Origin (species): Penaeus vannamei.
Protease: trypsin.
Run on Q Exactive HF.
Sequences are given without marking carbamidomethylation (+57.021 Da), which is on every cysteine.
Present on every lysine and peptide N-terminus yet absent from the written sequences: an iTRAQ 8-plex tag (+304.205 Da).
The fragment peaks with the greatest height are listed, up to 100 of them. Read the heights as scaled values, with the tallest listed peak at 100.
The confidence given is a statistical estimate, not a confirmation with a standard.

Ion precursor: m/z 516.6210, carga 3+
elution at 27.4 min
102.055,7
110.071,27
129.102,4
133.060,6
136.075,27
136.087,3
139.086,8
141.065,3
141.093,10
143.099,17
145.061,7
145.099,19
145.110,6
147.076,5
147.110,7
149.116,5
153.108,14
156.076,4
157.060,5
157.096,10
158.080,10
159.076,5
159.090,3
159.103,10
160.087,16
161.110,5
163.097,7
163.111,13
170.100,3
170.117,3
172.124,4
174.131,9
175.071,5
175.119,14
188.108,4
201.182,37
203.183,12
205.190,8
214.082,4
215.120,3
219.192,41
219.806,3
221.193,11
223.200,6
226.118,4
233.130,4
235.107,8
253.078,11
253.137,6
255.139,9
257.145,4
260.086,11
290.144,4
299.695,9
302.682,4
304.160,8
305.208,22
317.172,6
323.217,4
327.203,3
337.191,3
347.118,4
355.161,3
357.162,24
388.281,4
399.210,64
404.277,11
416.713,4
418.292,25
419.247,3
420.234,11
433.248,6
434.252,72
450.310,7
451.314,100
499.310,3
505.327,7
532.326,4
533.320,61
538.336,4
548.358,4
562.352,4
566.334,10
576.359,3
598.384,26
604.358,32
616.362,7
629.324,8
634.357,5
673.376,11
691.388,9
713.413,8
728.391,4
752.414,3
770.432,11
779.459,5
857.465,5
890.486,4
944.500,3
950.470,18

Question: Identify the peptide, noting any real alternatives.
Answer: EVASSGDFK
ID confidence: very high, 99%
Alternative assignments: -

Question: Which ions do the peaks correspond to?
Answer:
451.314 y1+
598.384 y2+
299.695 y2++
713.413 y3+
770.432 y4+
857.465 y5+
944.500 y6+
434.252 b1+
533.320 b2+
604.358 b3+
691.388 b4+
950.470 b7+
752.414 y4-H2O+
420.234 y5-H2O++
673.376 b4-H2O+
505.327 a2+
576.359 a3+
260.086 SGD internal
347.118 SSGD internal
102.055 E immonium